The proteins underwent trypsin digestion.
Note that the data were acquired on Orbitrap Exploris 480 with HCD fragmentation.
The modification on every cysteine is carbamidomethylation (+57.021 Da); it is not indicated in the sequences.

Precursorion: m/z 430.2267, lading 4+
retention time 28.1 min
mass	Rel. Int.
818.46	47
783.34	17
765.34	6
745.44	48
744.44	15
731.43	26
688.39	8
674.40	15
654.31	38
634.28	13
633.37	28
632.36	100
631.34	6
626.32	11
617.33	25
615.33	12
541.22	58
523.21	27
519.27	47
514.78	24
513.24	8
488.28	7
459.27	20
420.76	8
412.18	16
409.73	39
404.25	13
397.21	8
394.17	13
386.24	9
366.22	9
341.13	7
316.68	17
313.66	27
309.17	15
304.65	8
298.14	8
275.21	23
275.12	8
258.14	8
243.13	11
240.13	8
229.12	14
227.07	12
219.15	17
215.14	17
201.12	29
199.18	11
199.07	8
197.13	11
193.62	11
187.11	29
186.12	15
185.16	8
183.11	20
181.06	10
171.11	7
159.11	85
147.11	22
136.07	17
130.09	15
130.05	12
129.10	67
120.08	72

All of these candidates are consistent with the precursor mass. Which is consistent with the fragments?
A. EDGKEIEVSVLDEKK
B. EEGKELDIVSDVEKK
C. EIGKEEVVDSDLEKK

EDGKEIEVSVLDEKK, listed as A. The b and y ions that match come to 11 for A, 4 for B and 6 for C.

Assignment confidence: near certain
Annotated peaks:
m/z 147.11: y1 +K
m/z 275.21: y2 +K
m/z 404.25: y3 +E
m/z 519.27: y4 +D
m/z 632.36: y5 +L
m/z 316.68: y5(2+)
m/z 731.43: y6 +V
m/z 366.22: y6(2+)
m/z 818.46: y7 +S
m/z 409.73: y7(2+)
m/z 459.27: y8(2+) +V
m/z 129.10: y1-18
m/z 130.09: y1-17
m/z 386.24: y3-18
m/z 193.62: y3-18(2+)
m/z 615.33: y5-17
m/z 514.78: y9-18(2+)
m/z 227.07: b2-18
m/z 412.18: b4-18
m/z 541.22: b5-18
m/z 654.31: b6-18
m/z 783.34: b7-18
m/z 159.11: internal-VS-28
m/z 186.12: internal-GK
m/z 187.11: internal-VS
m/z 201.12: internal-EV-28
m/z 215.14: internal-EI-28
m/z 229.12: internal-EV
m/z 240.13: internal-KE-18
m/z 243.13: internal-EI
m/z 258.14: internal-KE